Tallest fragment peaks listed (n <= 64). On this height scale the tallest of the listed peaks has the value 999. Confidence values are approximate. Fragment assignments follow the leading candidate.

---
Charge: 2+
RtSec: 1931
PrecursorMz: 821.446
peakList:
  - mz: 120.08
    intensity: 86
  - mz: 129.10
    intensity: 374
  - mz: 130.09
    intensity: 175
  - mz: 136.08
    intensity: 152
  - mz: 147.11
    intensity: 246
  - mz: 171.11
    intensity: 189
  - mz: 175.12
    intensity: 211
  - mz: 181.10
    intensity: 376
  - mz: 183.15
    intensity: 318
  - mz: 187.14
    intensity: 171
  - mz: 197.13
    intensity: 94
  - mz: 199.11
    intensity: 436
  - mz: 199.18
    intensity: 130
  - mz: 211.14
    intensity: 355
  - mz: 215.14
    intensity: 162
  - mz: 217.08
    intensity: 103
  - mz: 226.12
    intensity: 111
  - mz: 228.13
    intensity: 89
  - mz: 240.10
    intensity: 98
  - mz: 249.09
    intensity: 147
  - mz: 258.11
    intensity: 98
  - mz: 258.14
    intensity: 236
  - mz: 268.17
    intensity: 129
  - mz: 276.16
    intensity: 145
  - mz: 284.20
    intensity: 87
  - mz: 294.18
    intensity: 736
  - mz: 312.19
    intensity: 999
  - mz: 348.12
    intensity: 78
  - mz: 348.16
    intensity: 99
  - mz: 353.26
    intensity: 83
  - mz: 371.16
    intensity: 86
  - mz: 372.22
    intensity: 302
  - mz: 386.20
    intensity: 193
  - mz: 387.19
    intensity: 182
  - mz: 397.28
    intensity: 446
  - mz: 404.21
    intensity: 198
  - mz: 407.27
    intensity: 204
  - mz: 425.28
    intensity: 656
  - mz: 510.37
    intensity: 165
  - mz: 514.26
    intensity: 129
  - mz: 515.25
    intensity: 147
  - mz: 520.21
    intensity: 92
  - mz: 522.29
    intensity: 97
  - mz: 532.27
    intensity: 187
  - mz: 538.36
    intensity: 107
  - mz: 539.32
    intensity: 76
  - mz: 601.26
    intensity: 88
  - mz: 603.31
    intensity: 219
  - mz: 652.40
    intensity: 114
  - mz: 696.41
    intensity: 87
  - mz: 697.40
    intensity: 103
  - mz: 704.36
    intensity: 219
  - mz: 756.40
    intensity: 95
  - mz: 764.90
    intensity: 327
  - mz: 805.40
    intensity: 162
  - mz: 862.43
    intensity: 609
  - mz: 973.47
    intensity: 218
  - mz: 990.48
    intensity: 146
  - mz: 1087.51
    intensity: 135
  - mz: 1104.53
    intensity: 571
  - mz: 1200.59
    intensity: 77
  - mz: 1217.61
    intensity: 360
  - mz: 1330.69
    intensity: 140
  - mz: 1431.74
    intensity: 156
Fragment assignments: y1 +K at 147.11, y2 +E at 276.16, y3 +Q at 404.21, y4 +Q at 532.27, y5 +A at 603.31, y6 +T at 704.36, y7 +T at 805.40, y8 +G at 862.43, y9 +Q at 990.48, y10 +N at 1104.53, y11 +L at 1217.61, y12 +L at 1330.69, y13 +T at 1431.74, y14++ +P at 764.90, b2 +IP at 211.14, b3 +T at 312.19, b4 +L at 425.28, b5 +L at 538.36, b6 +N at 652.40, y1-H2O at 129.10, y1-NH3 at 130.09, y2-H2O at 258.14, y3-H2O at 386.20, y3-NH3 at 387.19, y4-H2O at 514.26, y4-NH3 at 515.25, y9-NH3 at 973.47, y10-NH3 at 1087.51, y11-NH3 at 1200.59, y14-NH3++ at 756.40, b3-H2O at 294.18, b4-H2O at 407.27, a2 at 183.15, a3 at 284.20, a4 at 397.28, a5 at 510.37, int(PT-CO) at 171.11, int(PT-H2O) at 181.10, int(TL-CO) at 187.14, int(TL-H2O) at 197.13, int(PT) at 199.11, int(TL) at 215.14, int(LN) at 228.13, int(QE-H2O) at 240.10, int(QE) at 258.11, int(PTLLN) at 539.32
Putative peptide: IPTLLNQGTTAQQEK
Match confidence: very high
Alternative assignments: none
PTMs: none
Elemental formula: C70H120N20O25
Explained intensity: 84%
Cleavages seen: 14 of 14
Protein: Peroxisomal acyl-coenzyme A oxidase 1 (Acox1, Q9R0H0)
Location: 108-122
Protein's organism: Mus musculus
Observed mass: 1640.877 Da

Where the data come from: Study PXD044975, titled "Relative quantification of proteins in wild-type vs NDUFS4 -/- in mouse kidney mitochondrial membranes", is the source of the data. The sample was sourced from Mus musculus. Recorded for this sample: material: kidney mitochondrial membranes; genotype: wild type; health: healthy; time: age 4-5 weeks. The protein sample was treated with trypsin for digestion. Spectra were recorded on Q Exactive HF using HCD fragmentation.